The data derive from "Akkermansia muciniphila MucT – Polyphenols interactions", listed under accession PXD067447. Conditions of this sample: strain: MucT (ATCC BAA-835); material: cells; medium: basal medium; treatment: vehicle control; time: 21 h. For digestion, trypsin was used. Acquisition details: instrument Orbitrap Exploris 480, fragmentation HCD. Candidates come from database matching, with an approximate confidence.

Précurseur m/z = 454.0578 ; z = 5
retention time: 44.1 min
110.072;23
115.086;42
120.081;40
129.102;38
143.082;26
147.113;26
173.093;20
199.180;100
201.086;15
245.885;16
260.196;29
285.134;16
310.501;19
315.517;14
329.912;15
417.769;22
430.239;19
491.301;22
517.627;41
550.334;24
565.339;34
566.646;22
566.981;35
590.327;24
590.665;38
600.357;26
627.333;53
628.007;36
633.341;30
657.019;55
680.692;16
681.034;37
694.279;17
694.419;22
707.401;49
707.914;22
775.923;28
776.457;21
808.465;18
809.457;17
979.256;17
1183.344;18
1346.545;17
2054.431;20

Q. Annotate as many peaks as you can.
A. [(147.113, "y1"), (260.196, "y2"), (565.339, "y5"), (417.769, "y7++"), (491.301, "y8++"), (600.357, "y10++"), (707.401, "y12++"), (775.923, "y13++"), (517.627, "y13+++"), (566.646, "y14+++"), (590.327, "y15+++"), (633.341, "y16+++"), (657.019, "y17+++"), (680.692, "y18+++"), (129.102, "y1-H2O"), (199.180, "a2"), (115.086, "int(AA-CO)"), (143.082, "int(AA)"), (173.093, "int(AE-CO)"), (201.086, "int(AE)"), (285.134, "int(FH)"), (110.072, "H immonium"), (120.081, "F immonium"), (566.981, "y14+++ isotope"), (590.665, "y15+++ isotope")]

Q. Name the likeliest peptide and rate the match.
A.
1. LLAAEAFHDVAFFLRPAHLK [99%]

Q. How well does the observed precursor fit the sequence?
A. By calculation the m/z is 454.0557, which means an error of +4.6 ppm.

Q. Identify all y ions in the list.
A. y1, y2, y5, y7, y8, y10, y12, y13, y14, y15, y16, y17 and y18.